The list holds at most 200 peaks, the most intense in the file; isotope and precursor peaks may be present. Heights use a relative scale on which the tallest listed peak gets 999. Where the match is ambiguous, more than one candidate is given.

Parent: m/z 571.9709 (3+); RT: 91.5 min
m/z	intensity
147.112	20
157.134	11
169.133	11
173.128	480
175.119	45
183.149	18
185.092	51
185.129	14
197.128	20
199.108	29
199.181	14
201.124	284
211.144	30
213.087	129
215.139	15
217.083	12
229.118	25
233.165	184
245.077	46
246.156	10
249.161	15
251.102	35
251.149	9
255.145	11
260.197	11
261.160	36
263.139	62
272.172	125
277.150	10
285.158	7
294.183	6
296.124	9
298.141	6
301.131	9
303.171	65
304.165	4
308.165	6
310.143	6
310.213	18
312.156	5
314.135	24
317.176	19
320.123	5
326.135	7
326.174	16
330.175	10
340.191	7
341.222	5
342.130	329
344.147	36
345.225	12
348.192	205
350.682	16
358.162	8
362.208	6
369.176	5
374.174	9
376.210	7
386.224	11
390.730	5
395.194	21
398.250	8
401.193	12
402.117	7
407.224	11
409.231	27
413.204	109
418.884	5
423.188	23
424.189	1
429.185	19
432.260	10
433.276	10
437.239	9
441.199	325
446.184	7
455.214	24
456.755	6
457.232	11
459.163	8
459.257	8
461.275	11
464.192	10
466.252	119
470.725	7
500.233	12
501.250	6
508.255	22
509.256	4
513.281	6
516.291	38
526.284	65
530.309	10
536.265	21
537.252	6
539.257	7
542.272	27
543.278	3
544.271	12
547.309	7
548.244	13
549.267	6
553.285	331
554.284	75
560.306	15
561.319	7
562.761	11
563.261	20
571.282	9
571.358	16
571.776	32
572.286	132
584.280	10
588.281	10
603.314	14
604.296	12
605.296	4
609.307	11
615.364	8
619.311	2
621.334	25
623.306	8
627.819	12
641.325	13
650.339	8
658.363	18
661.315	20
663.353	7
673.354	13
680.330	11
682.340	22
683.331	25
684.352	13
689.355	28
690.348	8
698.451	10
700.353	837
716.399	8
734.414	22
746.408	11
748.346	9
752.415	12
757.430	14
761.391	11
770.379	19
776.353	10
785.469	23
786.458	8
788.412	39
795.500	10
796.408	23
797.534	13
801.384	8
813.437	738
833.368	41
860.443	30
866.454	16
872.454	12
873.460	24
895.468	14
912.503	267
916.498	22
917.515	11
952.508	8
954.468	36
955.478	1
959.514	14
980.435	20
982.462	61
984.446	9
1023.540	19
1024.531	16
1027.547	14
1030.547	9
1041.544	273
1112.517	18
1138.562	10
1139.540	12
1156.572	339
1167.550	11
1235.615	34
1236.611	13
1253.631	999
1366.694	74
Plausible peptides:
1. SLFIPDEVIFSGHPR, probability 0.99
Chemical formula: C80H120N20O22; Mass error: +1.3 ppm; Share of listed intensity explained: 75%; Bonds covered: 13 of 14; From protein: Glutamate--cysteine ligase (g.30095, A0A1B6EXE4); Residues: 171-185; Observed mass: 1712.891 Da; Residues the ladder does not order: S1-L2
Peak assignments: 1253.631 (y11), 700.353 (y6), 813.437 (y7), 173.128 (a2), 1156.572 (y10), 553.285 (y5), 342.130 (int(PDE)), 441.199 (int(PDEV)), 201.124 (b2), 1041.544 (y9), 912.503 (y8), 348.192 (b3), 233.165 (int(LF-CO)), 213.087 (int(PD)), 272.172 (y2), 466.252 (y4), 554.284 (int(PDEVI)), 185.092 (int(PD-CO)), 245.077 (int(DE)), 175.119 (y1), 344.147 (int(DEV)), 261.160 (int(LF)), 1235.615 (y11-H2O), 211.144 (int(IP)), 409.231 (y3), 683.331 (y6-NH3), 229.118 (int(EV)), 455.214 (int(IPDE)), 796.408 (y7-NH3), 682.340 (y6-H2O), 1023.540 (y9-H2O), 429.185 (int(FSGH)), 183.149 (int(IP-CO)), 350.682 (y6 2+), 326.174 (int(IPD)), 1024.531 (y9-NH3), 1236.611 (y11-H2O 13C), 673.354 (b6), 217.083 (int(DE-CO)), 1139.540 (y10-NH3), 761.391 (b14-H2O 2+), 255.145 (y2-NH3), 461.275 (b4), 407.224 (y7 2+), 457.232 (int(DEVI)), 1138.562 (y10-H2O), 326.135 (int(DEV-H2O)), 456.755 (y8 2+)

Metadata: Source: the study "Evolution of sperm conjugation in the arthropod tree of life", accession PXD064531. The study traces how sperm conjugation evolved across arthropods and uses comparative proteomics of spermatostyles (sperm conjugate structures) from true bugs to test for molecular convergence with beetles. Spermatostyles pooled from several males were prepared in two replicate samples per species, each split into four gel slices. Sample details: organism: Cuerna striata; material: spermatostyles (pooled from several males); extract: SDS-PAGE gel slice, in-gel tryptic digest; fraction: gel slice 2. The digesting enzyme was trypsin. The spectra were recorded on Orbitrap Fusion Lumos.